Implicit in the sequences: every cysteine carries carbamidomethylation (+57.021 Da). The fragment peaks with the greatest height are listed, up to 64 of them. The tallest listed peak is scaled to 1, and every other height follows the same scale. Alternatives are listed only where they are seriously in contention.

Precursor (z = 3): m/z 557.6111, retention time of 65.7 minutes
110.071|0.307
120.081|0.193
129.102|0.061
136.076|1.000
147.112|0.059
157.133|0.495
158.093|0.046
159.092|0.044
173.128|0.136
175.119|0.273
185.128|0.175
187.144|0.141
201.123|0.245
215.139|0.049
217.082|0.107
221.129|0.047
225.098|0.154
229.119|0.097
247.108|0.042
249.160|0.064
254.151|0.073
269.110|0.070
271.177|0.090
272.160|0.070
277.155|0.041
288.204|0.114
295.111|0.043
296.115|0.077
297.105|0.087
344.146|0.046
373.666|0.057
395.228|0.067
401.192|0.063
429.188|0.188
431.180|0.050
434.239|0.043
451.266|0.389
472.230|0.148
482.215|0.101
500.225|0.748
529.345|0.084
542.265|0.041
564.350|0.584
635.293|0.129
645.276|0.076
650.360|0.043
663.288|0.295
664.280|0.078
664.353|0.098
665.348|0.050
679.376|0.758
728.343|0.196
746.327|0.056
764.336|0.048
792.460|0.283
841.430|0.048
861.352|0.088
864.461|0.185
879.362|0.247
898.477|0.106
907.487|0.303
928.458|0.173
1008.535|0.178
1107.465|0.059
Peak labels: [(136.076, "immonium Y"), (679.376, "y5"), (500.225, "b5"), (564.350, "y4"), (451.266, "y3"), (110.071, "immonium H"), (907.487, "y7"), (663.288, "b6"), (792.460, "y6"), (175.119, "y1"), (879.362, "b8"), (201.123, "internal-DL-28"), (120.081, "immonium F"), (429.188, "b4"), (1008.535, "y8"), (225.098, "b2"), (472.230, "a5"), (635.293, "a6"), (288.204, "y2"), (217.082, "internal-TD"), (482.215, "b5-18"), (229.119, "internal-DL"), (271.177, "y2-17"), (861.352, "b8-18"), (645.276, "b6-18"), (249.160, "internal-LY-28"), (401.192, "a4"), (1107.465, "b10"), (373.666, "b7-18^2+"), (746.327, "b7-18"), (431.180, "b8-18^2+"), (764.336, "b7"), (344.146, "internal-DLD"), (158.093, "y1-17"), (434.239, "y3-17"), (277.155, "internal-LY")]
Best match: HSGFAYTDLDLYLR 99%
Modified residues: none
Chemical formula: C77H111N19O23
Precursor mass error: +0.9 ppm
Intensity explained: 73%
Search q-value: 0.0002
Neutral mass: 1669.811 Da
Residues the ladder does not order: H1-S2, G3-F4

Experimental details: Protease for the digest: trypsin. Recorded with HCD fragmentation (instrument: Orbitrap Exploris 480).